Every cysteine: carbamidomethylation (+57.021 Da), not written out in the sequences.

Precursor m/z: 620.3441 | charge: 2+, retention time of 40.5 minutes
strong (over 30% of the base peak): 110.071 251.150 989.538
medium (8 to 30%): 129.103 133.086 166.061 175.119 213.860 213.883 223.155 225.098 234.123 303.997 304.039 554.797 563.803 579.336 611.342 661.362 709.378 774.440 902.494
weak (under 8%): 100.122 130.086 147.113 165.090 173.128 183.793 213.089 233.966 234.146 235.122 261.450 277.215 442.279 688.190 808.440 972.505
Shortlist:
- LHSQLANTSLR (confidence 0.99)
PTMs: none | Elemental formula: C52H90N18O17 | Monoisotopic mass: 1238.6731 Da | Error: +0.4 ppm | Intensity explained: 59% | Cleavages seen: 6 of 10 | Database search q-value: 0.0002 | Protein: Biotin sulfoxide reductase (bisC, A0AAI8MPH3) | Position in protein: 696-706 | Organism: Helicobacter cinaedi
Annotation: 989.54 y9, 251.15 b2, 110.07 imm(H), 902.49 y8, 563.80 y10^2+, 223.16 a2, 661.36 y6, 554.80 y10-H2O^2+, 774.44 y7, 225.10 internal HS, 175.12 y1, 611.34 precursor-H2O^2+, 972.51 y9-NH3

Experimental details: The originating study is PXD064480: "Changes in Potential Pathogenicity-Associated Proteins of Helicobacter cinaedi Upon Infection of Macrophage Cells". Species: Helicobacter cinaedi CCUG 18818 = ATCC BAA-847. Experimental condition: strain: ATCC BAA-847. Proteins were cut into peptides with trypsin. MS used: Q Exactive HF.